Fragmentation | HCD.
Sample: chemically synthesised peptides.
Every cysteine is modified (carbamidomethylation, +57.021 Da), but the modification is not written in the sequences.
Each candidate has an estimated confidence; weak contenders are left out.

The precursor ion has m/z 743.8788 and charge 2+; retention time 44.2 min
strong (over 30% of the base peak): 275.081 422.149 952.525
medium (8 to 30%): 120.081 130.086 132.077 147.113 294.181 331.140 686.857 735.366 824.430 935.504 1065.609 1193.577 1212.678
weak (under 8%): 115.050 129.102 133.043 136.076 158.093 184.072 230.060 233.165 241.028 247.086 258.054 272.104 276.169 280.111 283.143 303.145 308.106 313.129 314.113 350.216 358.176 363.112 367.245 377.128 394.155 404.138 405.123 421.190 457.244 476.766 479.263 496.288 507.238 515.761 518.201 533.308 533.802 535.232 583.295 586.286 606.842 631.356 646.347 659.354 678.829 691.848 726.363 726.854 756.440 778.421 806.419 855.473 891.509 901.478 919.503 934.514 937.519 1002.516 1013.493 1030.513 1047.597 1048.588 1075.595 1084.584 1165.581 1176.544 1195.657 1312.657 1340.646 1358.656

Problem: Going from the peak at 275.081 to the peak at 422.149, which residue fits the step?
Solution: Taking the difference yields 147.068, in agreement with phenylalanine (F), residue mass 147.068.

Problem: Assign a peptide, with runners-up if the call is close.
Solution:
#1 NCFLPLREYFK	0.99

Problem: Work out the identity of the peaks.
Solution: {"F immonium": 120.081, "y1-H2O": 129.102, "y1-NH3": 130.086, "C(cam) immonium": 133.043, "Y immonium": 136.076, "y1": 147.113, "a2": 247.086, "b2-NH3": 258.054, "b2": 275.081, "y2-H2O": 276.169, "int. CF-CO": 280.111, "y2": 294.181, "int. CF": 308.106, "int. PLR": 367.245, "a3": 394.155, "b3-H2O": 404.138, "b3-NH3": 405.123, "int. CFL": 421.190, "b3": 422.149, "y3": 457.244, "y7++": 476.766, "int. PLRE": 496.288, "a4": 507.238, "b8++": 515.761, "b4-NH3": 518.201, "y8++": 533.308, "b4": 535.232, "y4": 586.286, "y9++": 606.842, "int. PLREY": 659.354, "y10++": 686.857, "p-NH3++": 735.366, "int. PLREYF": 806.419, "y6": 855.473, "b7": 901.478, "y7-H2O": 934.514, "y7-NH3": 935.504, "y7": 952.525, "a8": 1002.516, "b8-NH3": 1013.493, "b8": 1030.513, "y8-H2O": 1047.597, "y8-NH3": 1048.588, "y8": 1065.609, "a9": 1165.581, "b9-NH3": 1176.544, "b9": 1193.577, "y9-NH3": 1195.657, "y9": 1212.678, "a10": 1312.657, "b10": 1340.646}

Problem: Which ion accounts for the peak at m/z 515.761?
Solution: m/z 515.761 is assigned as b8++, that is, the first 8 residues (NCFLPLRE), charge 2+.

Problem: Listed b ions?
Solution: b2, b3, b4, b7, b8, b9 and b10.